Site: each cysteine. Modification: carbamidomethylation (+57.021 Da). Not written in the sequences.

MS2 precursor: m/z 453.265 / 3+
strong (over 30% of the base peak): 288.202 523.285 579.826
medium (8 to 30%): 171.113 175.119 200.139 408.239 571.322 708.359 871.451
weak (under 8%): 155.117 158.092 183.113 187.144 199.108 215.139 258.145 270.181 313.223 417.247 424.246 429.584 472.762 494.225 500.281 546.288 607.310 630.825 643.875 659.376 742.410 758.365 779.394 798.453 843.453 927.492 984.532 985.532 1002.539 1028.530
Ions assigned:
m/z 175.119: y1 +R
m/z 288.202: y2 +L
m/z 417.247: y3 +E
m/z 546.288: y4 +E
m/z 659.376: y5 +L
m/z 408.239: y6²⁺ +R
m/z 472.762: y7²⁺ +E
m/z 523.285: y8²⁺ +T
m/z 579.826: y9²⁺ +L
m/z 643.875: y10²⁺ +K
m/z 429.584: y10³⁺
m/z 200.139: b2 +AK
m/z 313.223: b3 +L
m/z 158.092: y1-NH3
m/z 798.453: y6-NH3
m/z 927.492: y7-NH3
m/z 1028.530: y8-NH3
m/z 183.113: b2-NH3
m/z 187.144: LT-CO internal
m/z 215.139: LT internal
m/z 500.281: LTER internal
Candidates, best first:
1. AKLTERLEELR, very strong, 99%
Calculated mass: 1356.7725 Da
Share of listed intensity explained: 72%
Bond coverage: 10 of 10
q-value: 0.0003
Order taken from the database: none

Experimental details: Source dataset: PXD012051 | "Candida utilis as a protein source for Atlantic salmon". The sample was prepared from Salmo salar. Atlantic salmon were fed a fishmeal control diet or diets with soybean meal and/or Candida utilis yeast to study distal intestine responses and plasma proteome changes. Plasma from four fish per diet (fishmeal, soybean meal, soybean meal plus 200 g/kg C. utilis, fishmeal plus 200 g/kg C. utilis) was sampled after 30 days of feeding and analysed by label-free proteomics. The sample: material: blood plasma. The proteins had been digested by trypsin. Acquisition was done on Q Exactive.